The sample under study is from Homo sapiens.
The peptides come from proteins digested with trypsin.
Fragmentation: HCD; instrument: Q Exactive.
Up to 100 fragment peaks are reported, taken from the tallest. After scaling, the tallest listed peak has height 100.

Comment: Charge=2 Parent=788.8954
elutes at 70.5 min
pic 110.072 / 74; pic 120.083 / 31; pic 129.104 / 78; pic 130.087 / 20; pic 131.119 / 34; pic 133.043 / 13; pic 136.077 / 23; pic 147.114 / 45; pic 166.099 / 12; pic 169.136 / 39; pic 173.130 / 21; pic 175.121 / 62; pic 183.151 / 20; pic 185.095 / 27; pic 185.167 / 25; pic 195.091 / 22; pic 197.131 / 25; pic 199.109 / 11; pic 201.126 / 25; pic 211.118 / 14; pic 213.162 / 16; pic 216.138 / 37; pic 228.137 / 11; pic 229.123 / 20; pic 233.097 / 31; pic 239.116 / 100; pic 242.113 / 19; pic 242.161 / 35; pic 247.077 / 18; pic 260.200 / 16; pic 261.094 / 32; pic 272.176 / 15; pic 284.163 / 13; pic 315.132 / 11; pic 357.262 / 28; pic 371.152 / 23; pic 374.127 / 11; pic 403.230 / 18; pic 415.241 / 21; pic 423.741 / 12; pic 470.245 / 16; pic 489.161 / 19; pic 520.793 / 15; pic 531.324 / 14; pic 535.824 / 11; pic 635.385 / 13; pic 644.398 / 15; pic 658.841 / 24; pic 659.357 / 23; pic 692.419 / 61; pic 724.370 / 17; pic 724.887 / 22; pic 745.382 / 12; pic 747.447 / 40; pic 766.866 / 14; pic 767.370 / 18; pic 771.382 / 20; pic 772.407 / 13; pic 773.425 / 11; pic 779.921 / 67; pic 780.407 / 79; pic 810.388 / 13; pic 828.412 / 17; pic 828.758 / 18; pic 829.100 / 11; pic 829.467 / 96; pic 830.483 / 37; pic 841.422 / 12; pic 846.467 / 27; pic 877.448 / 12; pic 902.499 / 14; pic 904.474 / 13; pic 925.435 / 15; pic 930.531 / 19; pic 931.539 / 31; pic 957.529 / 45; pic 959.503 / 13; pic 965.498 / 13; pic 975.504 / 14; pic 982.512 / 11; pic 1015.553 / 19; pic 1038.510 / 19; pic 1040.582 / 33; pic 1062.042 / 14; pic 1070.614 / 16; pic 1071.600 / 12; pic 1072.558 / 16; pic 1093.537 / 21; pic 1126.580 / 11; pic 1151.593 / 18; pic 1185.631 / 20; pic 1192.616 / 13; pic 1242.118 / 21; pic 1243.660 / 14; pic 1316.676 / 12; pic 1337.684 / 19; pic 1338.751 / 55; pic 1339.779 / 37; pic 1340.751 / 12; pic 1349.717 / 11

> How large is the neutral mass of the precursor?
M = (m/z − 1.00728) × 2 = 1575.776 Da.

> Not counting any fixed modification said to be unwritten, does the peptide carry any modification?
Nope.

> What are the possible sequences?
EMMDLQHGSLFLR (99%)

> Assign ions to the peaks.
175.121 y_1+ | 635.385 y_5+ | 692.419 y_6+ | 829.467 y_7+ | 415.241 y_7++ | 957.529 y_8+ | 1070.614 y_9+ | 1185.631 y_10+ | 1316.676 y_11+ | 658.841 y_11++ | 724.370 y_12++ | 261.094 b_2+ | 531.324 y_4-NH3+ | 374.127 b_3-H2O+ | 233.097 a_2+ | 110.072 immonium H | 120.083 immonium F

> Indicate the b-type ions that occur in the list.
b2.

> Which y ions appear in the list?
y1, y5, y6, y7, y8, y9, y10, y11 and y12.